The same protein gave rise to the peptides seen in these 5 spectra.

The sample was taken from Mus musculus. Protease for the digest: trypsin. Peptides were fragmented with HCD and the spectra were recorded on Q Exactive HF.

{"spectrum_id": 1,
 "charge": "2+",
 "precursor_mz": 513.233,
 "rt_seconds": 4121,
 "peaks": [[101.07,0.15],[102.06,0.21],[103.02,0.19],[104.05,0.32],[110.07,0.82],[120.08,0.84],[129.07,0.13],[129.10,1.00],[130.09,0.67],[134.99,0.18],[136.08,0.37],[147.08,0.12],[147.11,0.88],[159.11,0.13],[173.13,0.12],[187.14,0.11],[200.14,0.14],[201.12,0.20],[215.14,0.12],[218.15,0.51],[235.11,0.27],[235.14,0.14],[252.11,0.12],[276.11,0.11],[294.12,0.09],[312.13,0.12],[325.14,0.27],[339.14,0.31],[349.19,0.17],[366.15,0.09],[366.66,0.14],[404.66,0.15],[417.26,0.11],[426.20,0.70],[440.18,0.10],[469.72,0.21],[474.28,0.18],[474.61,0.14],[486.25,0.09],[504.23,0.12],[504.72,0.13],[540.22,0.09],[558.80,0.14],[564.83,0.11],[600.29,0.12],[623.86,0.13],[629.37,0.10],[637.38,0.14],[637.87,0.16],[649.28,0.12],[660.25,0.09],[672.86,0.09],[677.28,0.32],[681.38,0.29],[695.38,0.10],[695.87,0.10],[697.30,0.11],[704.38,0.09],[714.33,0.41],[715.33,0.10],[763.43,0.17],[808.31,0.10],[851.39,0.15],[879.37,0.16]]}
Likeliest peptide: SSHNNHMAK 0.99
Labelled peaks: 104.05 -> immonium M; 110.07 -> immonium H; 129.10 -> y1-H2O; 130.09 -> y1-NH3; 147.08 -> a2; 147.11 -> y1; 200.14 -> y2-H2O; 201.12 -> y2-NH3; 218.15 -> y2; 252.11 -> int(HN); 294.12 -> b3-H2O; 312.13 -> b3; 339.14 -> b6(2+); 349.19 -> y3; 366.15 -> int(HNN); 404.66 -> b7(2+); 426.20 -> y7(2+); 440.18 -> b8(2+); 469.72 -> y8(2+); 486.25 -> y4; 504.23 -> precursor-H2O(2+); 504.72 -> precursor-NH3(2+); 540.22 -> b5; 600.29 -> y5; 649.28 -> a6; 660.25 -> b6-NH3; 677.28 -> b6; 714.33 -> y6; 808.31 -> b7; 851.39 -> y7

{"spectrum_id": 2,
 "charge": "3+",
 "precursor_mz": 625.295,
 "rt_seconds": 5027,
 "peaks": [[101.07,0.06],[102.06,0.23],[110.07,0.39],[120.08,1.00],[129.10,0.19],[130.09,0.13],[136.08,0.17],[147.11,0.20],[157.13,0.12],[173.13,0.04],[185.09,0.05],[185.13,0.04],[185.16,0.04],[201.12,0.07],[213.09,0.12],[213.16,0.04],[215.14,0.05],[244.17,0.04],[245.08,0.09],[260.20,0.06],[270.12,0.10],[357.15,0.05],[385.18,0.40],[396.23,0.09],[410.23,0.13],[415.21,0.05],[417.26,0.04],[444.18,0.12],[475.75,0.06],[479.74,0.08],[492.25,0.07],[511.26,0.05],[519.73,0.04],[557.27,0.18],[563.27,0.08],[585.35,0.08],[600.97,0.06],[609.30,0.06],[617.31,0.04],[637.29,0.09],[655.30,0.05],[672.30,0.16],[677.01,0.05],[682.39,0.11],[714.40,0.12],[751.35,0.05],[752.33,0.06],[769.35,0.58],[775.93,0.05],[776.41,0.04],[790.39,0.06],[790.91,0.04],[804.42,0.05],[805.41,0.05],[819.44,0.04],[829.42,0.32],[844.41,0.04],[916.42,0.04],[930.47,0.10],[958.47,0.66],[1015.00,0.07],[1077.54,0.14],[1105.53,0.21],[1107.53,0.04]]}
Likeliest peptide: LRFPAEDEFPDLSSHN 0.99
Labelled peaks: 102.06 -> immonium E; 110.07 -> immonium H; 120.08 -> immonium F; 173.13 -> int(LS-CO); 185.09 -> int(PD-CO); 201.12 -> int(LS); 213.09 -> int(PD); 245.08 -> int(ED); 270.12 -> y2; 357.15 -> y3; 385.18 -> y7(2+); 415.21 -> b7(2+); 417.26 -> b3; 444.18 -> y4; 479.74 -> b8(2+); 557.27 -> y5; 585.35 -> b5; 637.29 -> int(PDLSSH); 672.30 -> y6; 714.40 -> b6; 751.35 -> y7-H2O; 769.35 -> y7; 829.42 -> b7; 916.42 -> y8; 930.47 -> a8; 958.47 -> b8; 1077.54 -> a9; 1105.53 -> b9

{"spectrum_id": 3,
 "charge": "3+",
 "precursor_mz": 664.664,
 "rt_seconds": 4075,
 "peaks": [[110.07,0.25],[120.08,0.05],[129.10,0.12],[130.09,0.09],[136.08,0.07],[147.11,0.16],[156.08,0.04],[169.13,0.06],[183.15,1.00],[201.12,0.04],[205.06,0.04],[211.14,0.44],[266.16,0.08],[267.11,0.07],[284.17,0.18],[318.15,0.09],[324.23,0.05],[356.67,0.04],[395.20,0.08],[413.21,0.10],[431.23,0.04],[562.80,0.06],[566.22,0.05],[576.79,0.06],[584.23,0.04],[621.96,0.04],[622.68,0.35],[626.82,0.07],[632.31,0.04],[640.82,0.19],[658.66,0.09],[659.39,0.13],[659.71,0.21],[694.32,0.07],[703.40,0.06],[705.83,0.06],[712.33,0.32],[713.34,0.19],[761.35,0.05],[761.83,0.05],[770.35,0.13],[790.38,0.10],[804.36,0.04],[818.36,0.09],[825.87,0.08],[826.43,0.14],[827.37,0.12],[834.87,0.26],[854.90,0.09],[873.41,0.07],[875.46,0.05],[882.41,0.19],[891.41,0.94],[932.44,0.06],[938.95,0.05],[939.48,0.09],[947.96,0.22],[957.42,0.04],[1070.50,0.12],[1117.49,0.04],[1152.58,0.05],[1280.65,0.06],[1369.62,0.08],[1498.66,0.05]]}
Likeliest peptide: PIIEERHGGYQPSDEHK 0.90
Labelled peaks: 110.07 -> immonium H; 129.10 -> y1-H2O; 130.09 -> y1-NH3; 136.08 -> immonium Y; 147.11 -> y1; 183.15 -> a2; 211.14 -> b2; 266.16 -> y2-H2O; 267.11 -> int(EH); 284.17 -> y2; 324.23 -> b3; 356.67 -> y6(2+); 395.20 -> y3-H2O; 413.21 -> y3; 566.22 -> int(PSDEH); 576.79 -> b10(2+); 632.31 -> b11-NH3(2+); 640.82 -> b11(2+); 658.66 -> precursor-H2O(3+); 694.32 -> y6-H2O; 705.83 -> y12(2+); 712.33 -> y6; 761.35 -> y13-H2O(2+); 761.83 -> y13-NH3(2+); 770.35 -> y13(2+); 790.38 -> b14(2+); 825.87 -> y14-H2O(2+); 834.87 -> y14(2+); 854.90 -> b15(2+); 882.41 -> y15-H2O(2+); 891.41 -> y15(2+); 938.95 -> y16-H2O(2+); 947.96 -> y16(2+); 1117.49 -> y10; 1152.58 -> b10; 1280.65 -> b11

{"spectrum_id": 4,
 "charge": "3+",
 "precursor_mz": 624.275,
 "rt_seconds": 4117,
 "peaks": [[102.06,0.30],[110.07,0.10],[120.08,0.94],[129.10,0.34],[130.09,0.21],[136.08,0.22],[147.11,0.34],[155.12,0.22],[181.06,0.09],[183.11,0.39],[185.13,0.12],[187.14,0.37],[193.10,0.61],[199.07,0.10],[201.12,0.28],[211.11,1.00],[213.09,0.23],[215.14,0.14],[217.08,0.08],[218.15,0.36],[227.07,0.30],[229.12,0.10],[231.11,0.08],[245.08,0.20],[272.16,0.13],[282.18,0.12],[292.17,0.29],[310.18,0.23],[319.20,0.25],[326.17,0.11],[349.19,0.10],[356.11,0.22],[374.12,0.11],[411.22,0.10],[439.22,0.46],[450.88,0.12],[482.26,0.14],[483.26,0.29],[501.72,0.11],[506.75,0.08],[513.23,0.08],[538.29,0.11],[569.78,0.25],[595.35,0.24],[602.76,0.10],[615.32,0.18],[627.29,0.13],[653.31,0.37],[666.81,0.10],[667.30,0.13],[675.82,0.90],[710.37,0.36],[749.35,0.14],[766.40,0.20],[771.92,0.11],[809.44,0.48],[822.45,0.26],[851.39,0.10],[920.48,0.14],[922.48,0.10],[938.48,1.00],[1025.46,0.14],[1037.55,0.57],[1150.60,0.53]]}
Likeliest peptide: EDEFPDLSSHNNHMAK 0.99
Labelled peaks: 102.06 -> a1; 110.07 -> immonium H; 120.08 -> immonium F; 129.10 -> y1-H2O; 130.09 -> y1-NH3; 147.11 -> y1; 201.12 -> y2-NH3; 217.08 -> a2; 218.15 -> y2; 227.07 -> b2-H2O; 245.08 -> b2; 326.17 -> int(PDL); 349.19 -> y3; 356.11 -> b3-H2O; 374.12 -> b3; 513.23 -> y9(2+); 569.78 -> y10(2+); 627.29 -> y11(2+); 666.81 -> y12-H2O(2+); 667.30 -> y12-NH3(2+); 675.82 -> y12(2+); 749.35 -> y13(2+); 851.39 -> y7; 1025.46 -> y9

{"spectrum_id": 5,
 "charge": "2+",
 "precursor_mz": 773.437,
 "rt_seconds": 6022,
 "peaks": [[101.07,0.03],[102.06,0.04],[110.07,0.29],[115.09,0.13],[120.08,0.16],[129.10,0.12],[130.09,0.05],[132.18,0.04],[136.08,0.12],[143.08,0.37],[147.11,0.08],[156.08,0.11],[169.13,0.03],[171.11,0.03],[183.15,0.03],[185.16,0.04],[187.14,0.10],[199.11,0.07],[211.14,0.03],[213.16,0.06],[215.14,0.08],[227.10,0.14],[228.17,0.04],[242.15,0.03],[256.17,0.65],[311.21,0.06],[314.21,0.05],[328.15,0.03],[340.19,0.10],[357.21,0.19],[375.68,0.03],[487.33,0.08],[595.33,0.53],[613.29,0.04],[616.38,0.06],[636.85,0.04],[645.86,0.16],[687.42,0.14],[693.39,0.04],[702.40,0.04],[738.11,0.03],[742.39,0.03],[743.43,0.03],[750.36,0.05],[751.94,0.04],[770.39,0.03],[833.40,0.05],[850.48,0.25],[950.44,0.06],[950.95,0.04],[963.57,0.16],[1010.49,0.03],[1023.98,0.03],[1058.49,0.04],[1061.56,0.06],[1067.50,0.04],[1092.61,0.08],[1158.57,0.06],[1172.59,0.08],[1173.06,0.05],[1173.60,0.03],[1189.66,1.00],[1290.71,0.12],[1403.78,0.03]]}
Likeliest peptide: [Carbamyl]-VLTPELYAELRAK 0.85; else anything else 0.15
Labelled peaks: 102.06 -> immonium E; 115.09 -> a1; 129.10 -> y1-H2O; 130.09 -> y1-NH3; 136.08 -> immonium Y; 143.08 -> b1; 147.11 -> y1; 171.11 -> int(TP-CO); 187.14 -> int(LT-CO); 199.11 -> int(TP); 215.14 -> int(LT); 227.10 -> int(PE); 228.17 -> a2; 256.17 -> b2; 328.15 -> int(TPE); 340.19 -> int(PEL); 357.21 -> b3; 487.33 -> y4; 595.33 -> y10(2+); 616.38 -> y5; 636.85 -> y11-H2O(2+); 645.86 -> y11(2+); 687.42 -> y6; 693.39 -> y12-H2O(2+); 702.40 -> y12(2+); 850.48 -> y7; 963.57 -> y8; 1092.61 -> y9; 1189.66 -> y10; 1290.71 -> y11

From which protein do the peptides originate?
Creatine kinase B-type (Ckb, Q04447).

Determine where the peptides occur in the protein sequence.
LRFPAEDEFPDLSSHN (12-27), EDEFPDLSSHNNHMAK (17-32), SSHNNHMAK (24-32), VLTPELYAELRAK (33-45), PIIEERHGGYQPSDEHK (91-107).

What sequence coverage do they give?
51 out of 381 residues (13%).